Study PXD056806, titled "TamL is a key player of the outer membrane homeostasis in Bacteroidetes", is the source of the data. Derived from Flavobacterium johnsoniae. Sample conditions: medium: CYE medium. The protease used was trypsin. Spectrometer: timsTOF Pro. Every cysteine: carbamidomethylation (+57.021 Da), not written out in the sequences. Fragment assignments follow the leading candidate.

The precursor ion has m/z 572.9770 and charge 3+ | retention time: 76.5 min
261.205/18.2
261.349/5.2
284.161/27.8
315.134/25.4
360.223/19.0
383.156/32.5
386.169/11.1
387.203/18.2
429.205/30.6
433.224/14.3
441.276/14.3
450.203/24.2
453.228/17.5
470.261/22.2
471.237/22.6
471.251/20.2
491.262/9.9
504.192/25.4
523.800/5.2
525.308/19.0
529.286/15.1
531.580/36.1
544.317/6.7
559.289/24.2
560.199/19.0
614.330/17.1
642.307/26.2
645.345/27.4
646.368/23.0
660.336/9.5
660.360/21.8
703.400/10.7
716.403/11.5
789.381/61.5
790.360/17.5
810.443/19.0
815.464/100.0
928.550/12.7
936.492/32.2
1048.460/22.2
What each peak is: 645.345 y6, 716.403 y7 +A, 815.464 y8 +V, 928.550 y9 +L, 471.251 b4, 642.307 b6 +GN, 789.381 b7 +F, 453.228 b4-H2O, 315.134 internal ANE, 386.169 internal AANE
Best candidate: IEEVGNFLVAANEALK
Chance of being right: 0.90
Theoretical neutral mass: 1715.9094 Da
Explained intensity: 35%
Bond coverage: 6 of 15
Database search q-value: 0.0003
Precursor neutral mass: 1715.909 Da